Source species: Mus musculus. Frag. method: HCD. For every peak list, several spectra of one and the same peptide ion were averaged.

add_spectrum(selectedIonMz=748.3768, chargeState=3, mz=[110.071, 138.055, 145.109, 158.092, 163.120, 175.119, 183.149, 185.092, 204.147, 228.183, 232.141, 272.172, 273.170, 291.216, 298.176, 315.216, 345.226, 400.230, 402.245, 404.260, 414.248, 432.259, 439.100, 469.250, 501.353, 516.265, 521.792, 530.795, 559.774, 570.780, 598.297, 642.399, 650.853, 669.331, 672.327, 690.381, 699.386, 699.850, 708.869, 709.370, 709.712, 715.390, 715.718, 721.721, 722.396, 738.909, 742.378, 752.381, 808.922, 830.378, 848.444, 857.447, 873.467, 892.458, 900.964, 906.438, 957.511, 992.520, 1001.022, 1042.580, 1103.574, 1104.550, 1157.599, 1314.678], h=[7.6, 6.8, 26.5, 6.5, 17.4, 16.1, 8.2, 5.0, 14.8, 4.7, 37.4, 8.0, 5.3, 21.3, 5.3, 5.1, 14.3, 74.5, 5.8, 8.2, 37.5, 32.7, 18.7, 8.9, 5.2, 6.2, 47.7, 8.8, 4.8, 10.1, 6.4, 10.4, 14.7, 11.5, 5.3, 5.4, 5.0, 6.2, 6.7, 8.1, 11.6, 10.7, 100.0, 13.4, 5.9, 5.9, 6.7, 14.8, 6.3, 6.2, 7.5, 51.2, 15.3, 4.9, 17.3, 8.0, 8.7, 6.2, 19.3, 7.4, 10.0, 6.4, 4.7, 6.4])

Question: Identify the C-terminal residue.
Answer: Arginine (R)

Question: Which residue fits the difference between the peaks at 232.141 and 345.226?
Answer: A gap of 113.085 fits leucine or isoleucine (L/I), residue mass 113.084.

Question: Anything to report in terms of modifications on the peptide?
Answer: Yes. What should be reported: an iTRAQ 4-plex tag on the N-terminus, an iTRAQ 4-plex tag on K12 and phosphorylation on S15.

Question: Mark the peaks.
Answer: 175.119 y(1); 400.230 y(4); 570.780 y(9)^2; 906.438 y(16)^2; 232.141 b(1); 345.226 b(2); 432.259 b(3); 642.399 b(5); 1103.574 b(10); 738.909 b(12)^2; 158.092 y(1)-17; 469.250 y(5)-98; 598.297 y(6)-98; 669.331 y(7)-98; 1042.580 y(9)-98; 521.792 y(9)-98^2; 1157.599 y(10)-98; 708.869 y(13)-98^2; 752.381 y(14)-98^2; 808.922 y(15)-98^2; 857.447 y(16)-98^2; 900.964 y(17)-98^2; 414.248 b(3)-18; 873.467 b(15)-98^2; 957.511 b(17)-98^2; 204.147 a(1); 404.260 a(3); 715.718 prec-98^3; 742.378 prec-18^3; 185.092 internal SP; 298.176 internal LSP; 145.109 intact tag; 709.370 y(13)-98^2 M+1

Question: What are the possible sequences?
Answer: (itraq4)-SLSPLSGTTDTK(itraq4)AES(ph)PAGR
Confidence in the match: very high
Other possibilities: none

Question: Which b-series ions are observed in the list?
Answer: b1, b2, b3, b5, b10 and b12.

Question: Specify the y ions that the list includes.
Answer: y1, y4, y9 and y16.

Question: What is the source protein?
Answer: Apoptotic chromatin condensation inducer in the nucleus (Acin1, Q9JIX8), residues 477 to 495.